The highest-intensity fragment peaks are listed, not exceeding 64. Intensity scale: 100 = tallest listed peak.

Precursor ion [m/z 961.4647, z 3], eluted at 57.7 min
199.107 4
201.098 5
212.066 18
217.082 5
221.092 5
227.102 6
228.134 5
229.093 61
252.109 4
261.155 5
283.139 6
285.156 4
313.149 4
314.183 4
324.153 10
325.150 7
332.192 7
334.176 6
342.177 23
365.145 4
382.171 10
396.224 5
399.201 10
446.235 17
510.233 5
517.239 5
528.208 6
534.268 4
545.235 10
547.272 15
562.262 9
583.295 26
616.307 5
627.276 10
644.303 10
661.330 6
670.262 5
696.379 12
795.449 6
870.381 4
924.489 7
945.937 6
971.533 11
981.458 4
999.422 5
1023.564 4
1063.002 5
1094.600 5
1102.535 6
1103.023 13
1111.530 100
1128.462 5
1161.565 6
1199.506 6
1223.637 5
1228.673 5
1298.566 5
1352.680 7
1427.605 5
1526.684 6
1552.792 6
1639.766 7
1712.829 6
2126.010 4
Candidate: NNIGYVPPEWC[Carbamidomethyl]SIEEAVEVIHNAGGK (prob. 0.99)
Calculated monoisotopic mass: 2881.3705 Da
Precursor error: +0.6 ppm
Share of listed intensity explained: 77%
Bonds covered: 19 of 25
Precursor neutral mass: 2881.372 Da
Residues the ladder does not order: P8-W10, S12-I13, G24-K26
Labelled peaks: [(199.107, "internal PE-CO"), (201.098, "a2"), (212.066, "b2-NH3"), (221.092, "internal GY"), (227.102, "internal PE"), (228.134, "internal NI"), (229.093, "b2"), (252.109, "internal HN"), (261.155, "y3"), (285.156, "internal NIG"), (314.183, "a3"), (324.153, "internal PPE"), (325.150, "b3-NH3"), (332.192, "y4"), (334.176, "internal IGY"), (342.177, "b3"), (382.171, "b4-NH3"), (399.201, "b4"), (446.235, "y5"), (510.233, "internal PPEW"), (534.268, "a5"), (545.235, "b5-NH3"), (562.262, "b5"), (583.295, "y6"), (644.303, "b6-NH3"), (661.330, "b6"), (670.262, "internal PPEWC[Carbamidomethyl]"), (696.379, "y7"), (795.449, "y8"), (924.489, "y9"), (1023.564, "y10"), (1063.002, "y19 2+"), (1094.600, "y11"), (1102.535, "y20-H2O 2+"), (1103.023, "y20-NH3 2+"), (1111.530, "y20 2+"), (1223.637, "y12"), (1352.680, "y13"), (1552.792, "y15"), (1712.829, "y16")]

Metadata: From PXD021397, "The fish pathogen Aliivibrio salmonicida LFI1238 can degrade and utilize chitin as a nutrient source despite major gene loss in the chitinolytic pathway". The sample material stems from Aliivibrio salmonicida LFI1238. Sample conditions: strain: LFI1238; medium: minimal medium with 1% beta-chitin as sole carbon source; time: mid-exponential phase. The proteins had been digested by trypsin. Run on Q Exactive, fragmented with HCD.